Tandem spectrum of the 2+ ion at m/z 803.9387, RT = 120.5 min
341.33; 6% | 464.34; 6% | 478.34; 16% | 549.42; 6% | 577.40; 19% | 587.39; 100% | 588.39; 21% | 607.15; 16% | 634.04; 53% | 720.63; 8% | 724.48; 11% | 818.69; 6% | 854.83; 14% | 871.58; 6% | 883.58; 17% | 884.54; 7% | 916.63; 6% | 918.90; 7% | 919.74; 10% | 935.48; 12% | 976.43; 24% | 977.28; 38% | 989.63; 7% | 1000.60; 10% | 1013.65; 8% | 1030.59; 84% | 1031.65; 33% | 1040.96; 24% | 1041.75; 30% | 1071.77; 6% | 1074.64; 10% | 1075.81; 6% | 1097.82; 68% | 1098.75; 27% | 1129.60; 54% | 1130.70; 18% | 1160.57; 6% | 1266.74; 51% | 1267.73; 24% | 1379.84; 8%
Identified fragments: 341.33 (b3) | 478.34 (b4) | 549.42 (a5) | 577.40 (b5) | 634.04 (y10^2+) | 720.63 (y6) | 724.48 (b6) | 883.58 (y7) | 884.54 (y7 M+1) | 1000.60 (b8) | 1013.65 (y8-17) | 1030.59 (y8) | 1031.65 (y8 M+1) | 1129.60 (y9) | 1130.70 (y9 M+1) | 1266.74 (y10) | 1267.73 (y10 M+1) | 1379.84 (y11)
Putative peptide: NLIHVFYLTEMVK
Match probability: 99%
Runners-up: n/a
Monoisotopic mass: 1605.8589 Da; Bonds covered: 7 of 12

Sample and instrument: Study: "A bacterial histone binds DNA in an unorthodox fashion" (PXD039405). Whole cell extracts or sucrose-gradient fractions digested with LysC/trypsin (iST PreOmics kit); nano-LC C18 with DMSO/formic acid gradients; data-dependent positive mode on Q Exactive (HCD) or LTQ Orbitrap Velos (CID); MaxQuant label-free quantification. Conditions of this sample: organism: Bdellovibrio bacteriovorus; material: cells; extract: sucrose gradient top fraction (soluble cytosolic proteins); method: LTQ Orbitrap Velos, CID, 120 min stepped gradient. Digest: trypsin. MS/MS fragmentation: CID. The fragment scans are low resolution (about ±0.5 m/z).